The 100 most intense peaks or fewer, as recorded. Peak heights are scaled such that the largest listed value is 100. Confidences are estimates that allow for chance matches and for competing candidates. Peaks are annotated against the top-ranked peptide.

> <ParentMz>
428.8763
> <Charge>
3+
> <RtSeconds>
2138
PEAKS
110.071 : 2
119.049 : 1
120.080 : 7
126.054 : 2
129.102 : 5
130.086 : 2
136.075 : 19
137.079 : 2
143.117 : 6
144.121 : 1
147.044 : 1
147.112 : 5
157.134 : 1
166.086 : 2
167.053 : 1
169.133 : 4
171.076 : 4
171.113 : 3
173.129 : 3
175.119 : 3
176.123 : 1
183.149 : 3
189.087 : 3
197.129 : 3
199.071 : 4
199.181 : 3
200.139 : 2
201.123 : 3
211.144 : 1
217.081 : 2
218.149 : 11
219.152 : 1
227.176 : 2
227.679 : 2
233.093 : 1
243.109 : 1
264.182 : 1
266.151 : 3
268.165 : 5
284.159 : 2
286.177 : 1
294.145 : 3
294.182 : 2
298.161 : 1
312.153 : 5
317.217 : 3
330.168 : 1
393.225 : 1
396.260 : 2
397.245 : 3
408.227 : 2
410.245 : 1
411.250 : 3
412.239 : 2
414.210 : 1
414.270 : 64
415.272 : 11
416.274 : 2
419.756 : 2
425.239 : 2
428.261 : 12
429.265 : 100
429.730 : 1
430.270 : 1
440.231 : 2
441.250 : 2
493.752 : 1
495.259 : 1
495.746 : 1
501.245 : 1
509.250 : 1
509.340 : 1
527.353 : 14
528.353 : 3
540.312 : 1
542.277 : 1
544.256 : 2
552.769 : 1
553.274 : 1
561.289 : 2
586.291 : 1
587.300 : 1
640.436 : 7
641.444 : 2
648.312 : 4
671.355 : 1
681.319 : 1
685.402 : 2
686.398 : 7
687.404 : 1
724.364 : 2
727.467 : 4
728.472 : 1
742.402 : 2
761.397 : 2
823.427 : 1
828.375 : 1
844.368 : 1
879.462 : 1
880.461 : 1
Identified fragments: 147.112 -> y1, 294.182 -> y2, 441.250 -> y3, 540.312 -> y4, 671.355 -> y5, 742.402 -> y6, 879.462 -> y7, 440.231 -> y7²⁺, 561.289 -> y9²⁺, 844.368 -> b7, 129.102 -> y1-H2O, 130.086 -> y1-NH3, 495.746 -> y8-NH3²⁺, 552.769 -> y9-NH3²⁺, 110.071 -> imm(H), 120.080 -> imm(F), 136.075 -> imm(Y), 137.079 -> imm(Y) iso1, 553.274 -> y9-NH3²⁺ iso1, 880.461 -> y7 iso1
Putative IDs:
1. YNQHAMVFFK, probability 98%
PTMs: none
Calculated mass: 1283.6121 Da
Precursor mass error: -3.9 ppm
Cleavages seen: 8 of 9
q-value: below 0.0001
Taxon: Homo sapiens
Peptide ends: one end was not made by the enzyme
Stretches of unproven order: N2-Q3

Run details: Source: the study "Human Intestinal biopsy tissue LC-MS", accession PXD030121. Source species: Homo sapiens. Biopsy ground in liquid nitrogen, TCA/acetone precipitation, urea solubilisation, reduction/alkylation, trypsin digestion; EASY-nLC 1200 nanoflow LC, Orbitrap Exploris 480, label-free. Protein digestion was performed with trypsin. Fragmentation was carried out by HCD, with Orbitrap Exploris 480 as the instrument.